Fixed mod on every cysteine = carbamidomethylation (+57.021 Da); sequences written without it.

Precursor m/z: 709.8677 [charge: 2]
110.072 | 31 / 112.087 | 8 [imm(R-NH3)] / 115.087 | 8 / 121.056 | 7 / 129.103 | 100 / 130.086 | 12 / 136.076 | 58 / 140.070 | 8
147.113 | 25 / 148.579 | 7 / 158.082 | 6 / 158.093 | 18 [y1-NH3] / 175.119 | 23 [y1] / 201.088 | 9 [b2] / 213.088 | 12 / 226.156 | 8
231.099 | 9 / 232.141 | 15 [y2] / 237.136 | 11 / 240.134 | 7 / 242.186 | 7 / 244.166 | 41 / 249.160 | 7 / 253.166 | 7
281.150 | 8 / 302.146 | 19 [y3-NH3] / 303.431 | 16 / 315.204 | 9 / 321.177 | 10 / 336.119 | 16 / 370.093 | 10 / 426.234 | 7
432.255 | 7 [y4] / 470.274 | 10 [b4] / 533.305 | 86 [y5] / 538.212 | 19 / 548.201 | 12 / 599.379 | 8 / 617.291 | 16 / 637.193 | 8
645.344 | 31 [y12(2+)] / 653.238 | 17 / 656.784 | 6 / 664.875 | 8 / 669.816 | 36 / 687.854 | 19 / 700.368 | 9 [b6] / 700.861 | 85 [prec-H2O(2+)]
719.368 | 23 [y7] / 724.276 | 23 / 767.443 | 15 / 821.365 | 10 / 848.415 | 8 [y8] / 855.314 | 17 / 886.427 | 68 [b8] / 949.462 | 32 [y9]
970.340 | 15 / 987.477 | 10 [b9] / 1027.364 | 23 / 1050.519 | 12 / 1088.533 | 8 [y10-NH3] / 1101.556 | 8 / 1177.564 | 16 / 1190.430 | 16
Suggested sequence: EALRTEADTISGR
Est. probability: 99%
Elemental formula: C57H99N19O23
Calculated mass: 1417.7161 Da
Explained intensity: 38%
Backbone bonds with an ion: 9 of 12
Protein: Olfactomedin-like protein 3 (OLFML3, Q9NRN5)
Protein positions: 74-86
Organism: Homo sapiens
Order not shown by the fragments: L3-R4, A7-D8, I10-S11

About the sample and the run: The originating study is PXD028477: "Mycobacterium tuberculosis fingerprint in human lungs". The study's record names Homo sapiens and Mycobacterium tuberculosis H37Rv. Recorded for this sample: material: exhaled breath condensate; extract: total protein, trypsin digest. The protease here was trypsin. The peptides were measured on Q Exactive HF-X.